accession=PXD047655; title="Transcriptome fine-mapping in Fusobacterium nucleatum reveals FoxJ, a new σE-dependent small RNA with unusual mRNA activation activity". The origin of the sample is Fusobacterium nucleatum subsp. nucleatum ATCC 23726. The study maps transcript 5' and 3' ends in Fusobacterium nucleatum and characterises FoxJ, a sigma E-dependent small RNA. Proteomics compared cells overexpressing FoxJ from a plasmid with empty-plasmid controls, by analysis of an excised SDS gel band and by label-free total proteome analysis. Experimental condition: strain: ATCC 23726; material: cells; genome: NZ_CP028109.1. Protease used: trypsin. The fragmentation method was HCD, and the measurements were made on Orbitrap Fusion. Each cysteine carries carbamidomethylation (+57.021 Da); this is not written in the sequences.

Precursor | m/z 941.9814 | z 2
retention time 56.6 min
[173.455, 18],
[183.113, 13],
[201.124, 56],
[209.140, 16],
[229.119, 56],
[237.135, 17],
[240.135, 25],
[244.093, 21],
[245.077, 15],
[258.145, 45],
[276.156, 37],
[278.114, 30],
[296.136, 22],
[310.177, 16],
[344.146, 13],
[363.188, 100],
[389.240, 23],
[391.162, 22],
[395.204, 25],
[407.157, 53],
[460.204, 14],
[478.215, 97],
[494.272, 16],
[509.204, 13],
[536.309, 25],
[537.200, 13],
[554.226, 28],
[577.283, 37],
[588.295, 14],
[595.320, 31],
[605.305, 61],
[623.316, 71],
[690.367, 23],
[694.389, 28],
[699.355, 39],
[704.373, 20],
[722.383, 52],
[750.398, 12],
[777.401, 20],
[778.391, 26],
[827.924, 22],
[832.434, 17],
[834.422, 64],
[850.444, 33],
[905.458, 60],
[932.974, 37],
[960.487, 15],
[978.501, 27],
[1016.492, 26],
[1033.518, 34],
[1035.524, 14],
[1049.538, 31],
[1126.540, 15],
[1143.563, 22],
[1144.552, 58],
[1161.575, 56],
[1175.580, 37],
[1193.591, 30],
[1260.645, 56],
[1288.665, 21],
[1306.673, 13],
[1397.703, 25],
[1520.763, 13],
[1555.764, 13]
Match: EVVGTHVQQAGSLVDSEK
Assignment confidence: very high
Other candidates: nothing close
Precursor mass error: +2.7 ppm; Cleavages seen: 14 of 17; Protein's organism: Fusobacterium nucleatum; Neutral mass: 1881.948 Da; Order taken from the database: E1-V2, G4-T5, E17-K18
Ion assignments: 363.188 -> y3; 478.215 -> y4; 623.316 -> b6; 834.422 -> y8; 605.305 -> b6-18; 905.458 -> y9; 1144.552 -> y11-17; 201.124 -> a2; 229.119 -> b2; 1161.575 -> y11; 1260.645 -> y12; 722.383 -> b7; 258.145 -> y2-18; 699.355 -> y13(2+); 276.156 -> y2; 577.283 -> y5; 932.974 -> precursor-18(2+); 1175.580 -> b12-18; 1033.518 -> y10; 850.444 -> b8; 1049.538 -> b10; 595.320 -> a6; 1193.591 -> b12; 694.389 -> a7; 978.501 -> b9; 1016.492 -> y10-17; 778.391 -> y15(2+); 1397.703 -> y13; 395.204 -> VGTH internal; 690.367 -> y6; 827.924 -> y16(2+); 1143.563 -> y11-18; 296.136 -> GTH internal; 1288.665 -> b13-18; 777.401 -> y7; 704.373 -> b7-18; 832.434 -> b8-18; 237.135 -> HV internal; 209.140 -> HV-28 internal; 310.177 -> b3-18; 960.487 -> b9-18; 588.295 -> b12-18(2+); 460.204 -> y4-18; 1555.764 -> y15; 1306.673 -> b13; 1520.763 -> b15